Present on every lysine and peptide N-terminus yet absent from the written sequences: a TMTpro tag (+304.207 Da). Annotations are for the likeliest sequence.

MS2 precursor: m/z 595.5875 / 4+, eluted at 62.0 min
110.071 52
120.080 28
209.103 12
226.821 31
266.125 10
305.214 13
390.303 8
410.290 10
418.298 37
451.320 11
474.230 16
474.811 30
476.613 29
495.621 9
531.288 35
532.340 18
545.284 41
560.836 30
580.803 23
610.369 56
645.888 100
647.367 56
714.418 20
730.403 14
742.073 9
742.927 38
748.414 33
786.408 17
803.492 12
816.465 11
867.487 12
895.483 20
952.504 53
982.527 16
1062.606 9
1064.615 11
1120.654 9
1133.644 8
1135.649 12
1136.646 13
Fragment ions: 410.29: y(4)++, 474.81: y(5)++ +E, 1120.65: y(7) +GD, 560.84: y(7)++, 610.37: y(8)++ +V, 645.89: y(9)++ +A, 714.42: y(10)++ +H, 476.61: y(10)+++, 742.93: y(11)++ +G, 495.62: y(11)+++, 816.47: y(12)++ +F, 418.30: b(1) +I, 532.34: b(2) +N, 647.37: b(3) +D, 748.41: b(4) +T, 895.48: b(5) +F, 952.50: b(6) +G, 545.28: b(7)++ +H, 580.80: b(8)++ +A, 730.40: b(4)-H2O, 390.30: a(1), 867.49: a(5), 209.10: int(HA), 266.13: int(GHA), 110.07: immonium H, 120.08: immonium F, 305.21: intact tag
Candidate: INDTFGHAVGDEVIKR
Certainty: firm
Modifications: only the fixed ones | Bond coverage: 11 of 15 | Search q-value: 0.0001 | Protein's organism: Bdellovibrio bacteriovorus | Residues the ladder does not order: G10-D11, V13-R16
Another precursor seems to contribute: IVQGTPVNVVPSDR (3+), giving 474.23: y(4), 786.41: y(7), 803.49: b(5), 982.53: y(9)

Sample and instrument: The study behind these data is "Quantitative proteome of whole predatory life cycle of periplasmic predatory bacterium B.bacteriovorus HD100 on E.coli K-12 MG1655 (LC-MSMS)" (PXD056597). Material from Bdellovibrio bacteriovorus HD100 was analysed. Recorded for this sample: strain: HD100 and K-12 MG1655; material: cell pellet; genotype: wild type; medium: Ca/HEPES buffer. The sample was digested using trypsin. What were the spectra measured on? Orbitrap Fusion Lumos.